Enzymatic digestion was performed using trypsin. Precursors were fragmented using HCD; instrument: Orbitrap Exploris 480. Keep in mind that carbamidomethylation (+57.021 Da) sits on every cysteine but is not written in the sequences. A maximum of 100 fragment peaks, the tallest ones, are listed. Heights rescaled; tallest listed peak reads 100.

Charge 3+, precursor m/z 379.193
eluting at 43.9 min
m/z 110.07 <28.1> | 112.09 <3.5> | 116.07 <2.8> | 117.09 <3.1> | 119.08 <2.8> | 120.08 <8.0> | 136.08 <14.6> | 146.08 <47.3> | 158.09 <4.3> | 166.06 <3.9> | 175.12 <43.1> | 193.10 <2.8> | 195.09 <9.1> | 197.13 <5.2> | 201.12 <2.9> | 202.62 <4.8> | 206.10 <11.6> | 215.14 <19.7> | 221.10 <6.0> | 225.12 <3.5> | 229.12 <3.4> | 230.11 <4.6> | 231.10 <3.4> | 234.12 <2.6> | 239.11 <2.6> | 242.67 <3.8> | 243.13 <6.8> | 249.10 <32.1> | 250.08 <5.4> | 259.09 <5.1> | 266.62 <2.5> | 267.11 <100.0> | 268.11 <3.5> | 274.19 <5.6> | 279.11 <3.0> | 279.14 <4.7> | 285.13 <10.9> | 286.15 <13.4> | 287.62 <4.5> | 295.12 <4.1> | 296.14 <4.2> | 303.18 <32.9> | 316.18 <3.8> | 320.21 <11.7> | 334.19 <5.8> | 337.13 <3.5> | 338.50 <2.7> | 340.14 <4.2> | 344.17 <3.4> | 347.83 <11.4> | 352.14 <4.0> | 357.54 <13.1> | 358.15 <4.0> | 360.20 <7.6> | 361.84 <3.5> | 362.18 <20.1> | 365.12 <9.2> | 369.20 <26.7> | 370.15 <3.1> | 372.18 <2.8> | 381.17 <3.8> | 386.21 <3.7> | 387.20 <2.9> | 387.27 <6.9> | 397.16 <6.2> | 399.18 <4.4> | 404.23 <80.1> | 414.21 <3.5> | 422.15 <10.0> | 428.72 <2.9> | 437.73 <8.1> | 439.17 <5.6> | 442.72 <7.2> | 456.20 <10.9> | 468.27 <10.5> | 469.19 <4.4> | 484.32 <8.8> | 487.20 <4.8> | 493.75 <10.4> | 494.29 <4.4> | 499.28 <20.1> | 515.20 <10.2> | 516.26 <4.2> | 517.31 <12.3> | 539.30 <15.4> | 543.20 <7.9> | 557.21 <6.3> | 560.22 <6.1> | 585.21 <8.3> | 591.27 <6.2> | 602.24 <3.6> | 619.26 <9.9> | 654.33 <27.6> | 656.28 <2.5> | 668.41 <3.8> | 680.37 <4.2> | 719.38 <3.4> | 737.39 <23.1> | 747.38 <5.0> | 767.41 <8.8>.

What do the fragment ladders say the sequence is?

For precursor m/z 379.193 and charge 3+: neutral mass 1134.557 Da.

y fragments, read from the C-terminus, starting with one water and one proton (19.018):
y1 175.12: +156.10 = R
y2 303.18: +128.06 = Q
y3 404.23: +101.05 = T
y4 517.31: +113.08 = L/I
y5 680.37: +163.06 = Y
y6 737.39: +57.02 = G
Interval from the last y ion to the full peptide (MH+): 398.17 = an unread stretch

Starting from a proton (1.007), the b series reads from the N-terminus:
b 399.18: +398.17 = an unread stretch
b 456.20: +57.02 = G
b 619.26: +163.06 = Y

That gives [398.17 Da]GYLTQR; these steps do not settle the rest. Read L as L or I.

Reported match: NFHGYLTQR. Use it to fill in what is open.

398.17 Da is NFH, whose residues add up to 398.170.
The whole peptide comes to 1134.557 Da, against 1134.557 measured.

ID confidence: confident
Peaks accounted for: 110.07 is imm(H), 112.09 is imm(R-NH3), 120.08 is imm(F), 136.08 is imm(Y), 158.09 is y1-NH3, 175.12 is y1, 202.62 is y3^2, 234.12 is a2, 286.15 is y2-NH3, 303.18 is y2, 358.15 is internal HGY, 360.20 is y6-H2O^2, 369.20 is y6^2, 381.17 is b3-H2O, 386.21 is y3-H2O, 387.20 is y3-NH3, 399.18 is b3, 404.23 is y3, 428.72 is y7-H2O^2, 437.73 is y7^2, 439.17 is b4-NH3, 456.20 is b4, 517.31 is y4, 591.27 is a5, 602.24 is b5-NH3, 619.26 is b5, 680.37 is y5, 719.38 is y6-H2O, 737.39 is y6